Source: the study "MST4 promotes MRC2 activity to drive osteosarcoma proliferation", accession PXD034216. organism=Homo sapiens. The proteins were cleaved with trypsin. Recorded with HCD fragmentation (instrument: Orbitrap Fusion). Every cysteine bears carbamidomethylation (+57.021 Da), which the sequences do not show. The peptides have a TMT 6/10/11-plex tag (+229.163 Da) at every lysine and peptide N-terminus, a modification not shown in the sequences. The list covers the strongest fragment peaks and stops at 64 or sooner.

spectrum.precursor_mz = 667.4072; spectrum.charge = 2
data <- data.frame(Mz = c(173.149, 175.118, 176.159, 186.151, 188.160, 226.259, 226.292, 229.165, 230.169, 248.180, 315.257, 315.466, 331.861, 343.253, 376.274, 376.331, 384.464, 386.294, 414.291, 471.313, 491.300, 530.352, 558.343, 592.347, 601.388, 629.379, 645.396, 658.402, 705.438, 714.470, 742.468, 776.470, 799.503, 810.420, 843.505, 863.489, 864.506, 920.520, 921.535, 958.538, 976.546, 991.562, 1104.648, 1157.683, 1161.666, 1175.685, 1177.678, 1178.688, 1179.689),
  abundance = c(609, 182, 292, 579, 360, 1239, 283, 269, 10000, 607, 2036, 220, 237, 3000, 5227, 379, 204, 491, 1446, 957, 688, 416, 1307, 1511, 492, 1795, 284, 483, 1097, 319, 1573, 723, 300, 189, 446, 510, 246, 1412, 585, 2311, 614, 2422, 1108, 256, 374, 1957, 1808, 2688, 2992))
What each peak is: y1 = 376.274, y2 = 491.300, y3 = 592.347, y4 = 705.438, y5 = 776.470, y6 = 863.489, y7 = 920.520, y8 = 991.562, b1 = 343.253, b2 = 414.291, b3 = 471.313, b4 = 558.343, b5 = 629.379, b6 = 742.468, b7 = 843.505, b8 = 958.538, a1 = 315.257, a2 = 386.294, a4 = 530.352, a5 = 601.388, a6 = 714.470, p-H2O++ = 658.402, tag ion = 230.169
Best match: LAGSALTDK
Reliability: confident, 99%
Modifications: only the fixed ones | Elemental formula: C53[13C]8H106N12[15N]2O18 | Calculated mass: 1332.8019 Da | Error: -1.5 ppm | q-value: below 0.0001 | Protein: Rho guanine nucleotide exchange factor 12 (ARHGEF12, Q9NZN5) | Taxon: Homo sapiens